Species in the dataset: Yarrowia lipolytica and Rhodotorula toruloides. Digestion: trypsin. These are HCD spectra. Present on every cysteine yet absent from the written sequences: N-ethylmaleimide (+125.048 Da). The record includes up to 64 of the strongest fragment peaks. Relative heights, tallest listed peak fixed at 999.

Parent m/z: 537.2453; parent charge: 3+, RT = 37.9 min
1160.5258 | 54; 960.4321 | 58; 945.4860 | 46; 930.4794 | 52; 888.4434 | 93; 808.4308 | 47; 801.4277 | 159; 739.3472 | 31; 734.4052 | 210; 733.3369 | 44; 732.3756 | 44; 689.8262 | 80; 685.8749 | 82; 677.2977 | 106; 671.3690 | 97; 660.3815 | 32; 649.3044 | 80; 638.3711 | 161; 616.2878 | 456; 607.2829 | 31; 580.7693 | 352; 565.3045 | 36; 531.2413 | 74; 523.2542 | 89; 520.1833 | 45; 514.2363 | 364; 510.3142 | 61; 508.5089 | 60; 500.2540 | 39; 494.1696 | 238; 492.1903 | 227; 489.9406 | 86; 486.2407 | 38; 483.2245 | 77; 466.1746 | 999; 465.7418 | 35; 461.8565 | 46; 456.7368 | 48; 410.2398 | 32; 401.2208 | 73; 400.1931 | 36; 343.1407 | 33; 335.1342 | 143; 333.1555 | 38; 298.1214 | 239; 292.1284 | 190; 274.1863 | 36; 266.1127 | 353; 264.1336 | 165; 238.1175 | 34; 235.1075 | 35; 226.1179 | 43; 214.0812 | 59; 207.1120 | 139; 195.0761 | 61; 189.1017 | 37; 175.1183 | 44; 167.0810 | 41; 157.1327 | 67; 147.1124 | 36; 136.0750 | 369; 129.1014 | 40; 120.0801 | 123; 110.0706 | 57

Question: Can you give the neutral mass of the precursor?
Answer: A neutral mass of 1608.714 Da follows from (m/z − 1.00728) × 3.

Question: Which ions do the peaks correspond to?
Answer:
175.1183,y1
274.1863,y2
510.3142,y4
638.3711,y6
801.4277,y7
401.2208,y7++
930.4794,y8
465.7418,y8++
523.2542,y9++
1160.5258,y10
580.7693,y10++
616.2878,y11++
689.8262,y12++
733.3369,y13++
456.7368,y8-H2O++
607.2829,y11-H2O++
214.0812,b3-H2O
531.2413,precursor-H2O+++
292.1284,internal YGA
110.0706,Imm-H
120.0801,Imm-F
136.0750,Imm-Y

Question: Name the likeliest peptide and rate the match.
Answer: GSSFADDEYGAHVVR 0.99

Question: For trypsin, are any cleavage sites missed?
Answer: Missed cleavages: none.

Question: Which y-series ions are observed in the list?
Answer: y1, y2, y4, y6, y7, y8, y9, y10, y11, y12 and y13.

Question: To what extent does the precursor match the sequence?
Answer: From the calculated m/z, 537.2462, an error of -1.7 ppm follows.